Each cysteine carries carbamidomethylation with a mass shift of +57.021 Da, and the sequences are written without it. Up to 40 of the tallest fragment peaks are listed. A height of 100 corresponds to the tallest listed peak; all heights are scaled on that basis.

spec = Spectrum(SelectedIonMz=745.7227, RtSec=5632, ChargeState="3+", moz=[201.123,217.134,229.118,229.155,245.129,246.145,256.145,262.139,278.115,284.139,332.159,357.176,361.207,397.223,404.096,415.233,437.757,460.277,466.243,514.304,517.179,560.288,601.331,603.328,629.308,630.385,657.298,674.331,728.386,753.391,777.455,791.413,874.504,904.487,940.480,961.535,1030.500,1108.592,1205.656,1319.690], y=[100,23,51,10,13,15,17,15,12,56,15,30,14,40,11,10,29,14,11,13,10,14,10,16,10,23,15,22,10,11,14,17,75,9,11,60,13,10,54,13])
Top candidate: DLQPWLYNPFSPFGLVVDK - confident, 99%
Modifications: none
Chemical formula: C109H155N23O28
Calculated mass: 2234.1412 Da
Mass error: +2.3 ppm
Intensity explained: 85%
Backbone bonds with an ion: 13 of 18
Protein match: Carboxylic ester hydrolase (PSYICH_LOCUS2120, A0A9P0CIA8)
Annotation:
262.139 → y(2)
361.207 → y(3)
460.277 → y(4)
630.385 → y(6)
777.455 → y(7)
874.504 → y(8)
437.757 → y(8)^2+
961.535 → y(9)
1108.592 → y(10)
1205.656 → y(11)
603.328 → y(11)^2+
1319.690 → y(12)
229.118 → b(2)
357.176 → b(3)
753.391 → b(6)
1030.500 → b(8)
201.123 → a(2)
217.134 → int(PF-CO)
245.129 → int(PF)
256.145 → int(PW-CO)
278.115 → int(YN)
284.139 → int(PW)
332.159 → int(PFS)
397.223 → int(PWL)
415.233 → int(PFGL)
514.304 → int(PFGLV)
560.288 → int(PWLY)
674.331 → int(PWLYN)

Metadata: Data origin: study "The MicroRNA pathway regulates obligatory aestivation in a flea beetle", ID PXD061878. The origin of the sample is Psylliodes chrysocephalus. Proteins were proteolysed with trypsin. Measured on Q Exactive (HCD).